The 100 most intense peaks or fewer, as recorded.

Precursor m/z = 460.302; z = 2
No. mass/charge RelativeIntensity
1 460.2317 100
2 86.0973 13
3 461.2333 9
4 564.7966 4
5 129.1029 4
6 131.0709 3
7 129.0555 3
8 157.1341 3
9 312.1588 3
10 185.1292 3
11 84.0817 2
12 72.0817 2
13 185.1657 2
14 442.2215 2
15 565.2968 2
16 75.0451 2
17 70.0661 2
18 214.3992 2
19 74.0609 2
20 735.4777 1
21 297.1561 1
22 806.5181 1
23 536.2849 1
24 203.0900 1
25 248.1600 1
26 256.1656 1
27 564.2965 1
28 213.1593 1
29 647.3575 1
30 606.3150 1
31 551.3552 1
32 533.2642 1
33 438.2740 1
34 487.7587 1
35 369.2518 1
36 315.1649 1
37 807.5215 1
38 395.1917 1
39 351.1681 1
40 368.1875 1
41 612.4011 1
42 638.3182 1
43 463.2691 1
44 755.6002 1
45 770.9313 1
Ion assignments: 438.2740: y3 +YKK, 551.3552: y4 +L, 735.4777: y6 +AL, 806.5181: y7 +A, 185.1292: b2 +IA, 256.1656: b3 +A, 369.2518: b4 +L, 129.1029: y1-H2O, 157.1341: a2, 84.0817: imm(K-NH3), 86.0973: imm(L/I), 807.5215: y7 13C
Call: IAALLYKK
Certainty: confident
Theoretical neutral mass: 918.5902 Da; Share of listed intensity explained: 17%; Cleavages seen: 5 of 7; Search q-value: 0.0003; From protein: Clathrin heavy chain (PF3D7_1219100, Q8I5L6); Residues: 1831-1838; Protein's organism: Plasmodium falciparum; Precursor neutral mass: 918.589 Da

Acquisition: This one is from Plasmodium falciparum 3D7. Recorded for this sample: strain: 3D7. Digest: trypsin. Run on Q Exactive HF-X, fragmented with HCD.